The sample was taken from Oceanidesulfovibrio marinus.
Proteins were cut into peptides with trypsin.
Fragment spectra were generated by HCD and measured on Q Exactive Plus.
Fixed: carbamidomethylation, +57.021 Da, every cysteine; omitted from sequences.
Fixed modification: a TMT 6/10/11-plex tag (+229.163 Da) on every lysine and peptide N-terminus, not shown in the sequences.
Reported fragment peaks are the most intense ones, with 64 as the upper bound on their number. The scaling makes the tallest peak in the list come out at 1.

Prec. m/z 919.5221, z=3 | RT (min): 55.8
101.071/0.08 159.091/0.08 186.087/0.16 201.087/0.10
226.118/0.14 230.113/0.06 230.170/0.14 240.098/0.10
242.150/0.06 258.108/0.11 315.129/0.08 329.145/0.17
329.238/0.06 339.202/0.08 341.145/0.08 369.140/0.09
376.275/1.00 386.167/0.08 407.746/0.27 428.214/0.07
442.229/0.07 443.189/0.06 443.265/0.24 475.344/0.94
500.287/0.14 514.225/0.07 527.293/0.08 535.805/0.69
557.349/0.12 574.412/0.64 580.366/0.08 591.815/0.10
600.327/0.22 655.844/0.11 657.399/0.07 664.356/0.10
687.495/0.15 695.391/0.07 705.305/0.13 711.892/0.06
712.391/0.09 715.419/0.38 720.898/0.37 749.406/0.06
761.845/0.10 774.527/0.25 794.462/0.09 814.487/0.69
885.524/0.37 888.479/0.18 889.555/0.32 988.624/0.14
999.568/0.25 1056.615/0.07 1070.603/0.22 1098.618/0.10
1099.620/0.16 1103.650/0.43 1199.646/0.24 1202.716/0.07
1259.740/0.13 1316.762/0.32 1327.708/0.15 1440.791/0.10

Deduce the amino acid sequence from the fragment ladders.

For the precursor at m/z 919.5221 in charge state 3+, the neutral mass is 2755.544 Da.

y-ion series, C-terminus onward, starting at 19.018 (water plus a proton):
y1 376.275: +357.257 = K(+229.16)
y2 475.344: +99.069 = V
y3 574.412: +99.068 = V
y4 687.495: +113.083 = L/I
y5 774.527: +87.032 = S
y6 889.555: +115.028 = D
y7 988.624: +99.069 = V
y8 1103.650: +115.026 = D
y9 1202.716: +99.066 = V
y10 1259.740: +57.024 = G
y11 1316.762: +57.022 = G
Remaining mass between the last y ion and MH+: 1439.79 = a gap, left open

In the b series, reading runs from the N-terminus and begins at a proton (1.007):
b1 329.238: +328.231 = V with the terminal +229.16
b3 557.349: +228.111 = a gap that fits D + L/I, or E + V, or M + P (order open)
b5 715.419: +158.070 = a gap that fits A + S, or G + T (order open)
b6 814.487: +99.068 = V
b7 885.524: +71.037 = A
b8 999.568: +114.044 = N
b9 1070.603: +71.035 = A
b10 1199.646: +129.043 = E
b11 1327.708: +128.062 = Q
b12 1440.791: +113.083 = L/I

Combined: V<228.111><158.070>VANAEQLGGVDVDSLVVK. These steps give only the mass of each gap. L is written for L/I.

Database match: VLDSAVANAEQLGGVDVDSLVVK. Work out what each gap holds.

228.111 = LD (calculated 228.111)
158.070 = SA (calculated 158.069)
Calculated mass 2755.537 Da; observed 2755.544 Da.

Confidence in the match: very strong
Fragment assignments: [(376.28, "y1+"), (475.34, "y2+"), (814.49, "b6+"), (574.41, "y3+"), (1103.65, "y8+"), (715.42, "b5+"), (885.52, "b7+"), (1316.76, "y11+"), (889.56, "y6+"), (999.57, "b8+"), (774.53, "y5+"), (1199.65, "b10+"), (1070.60, "b9+"), (329.15, "internal AEQ"), (186.09, "internal AN"), (1327.71, "b11+"), (687.50, "y4+"), (230.17, "tag ion"), (988.62, "y7+"), (1259.74, "y10+"), (557.35, "b3+"), (258.11, "internal EQ"), (201.09, "internal AE"), (1440.79, "b12+"), (240.10, "internal EQ-H2O"), (101.07, "Imm-Q"), (315.13, "internal NAE"), (386.17, "internal ANAE"), (428.21, "internal EQLG"), (1202.72, "y9+"), (442.23, "internal AEQL"), (242.15, "internal QL"), (230.11, "internal EQ-CO"), (329.24, "b1+"), (443.19, "internal NAEQ")]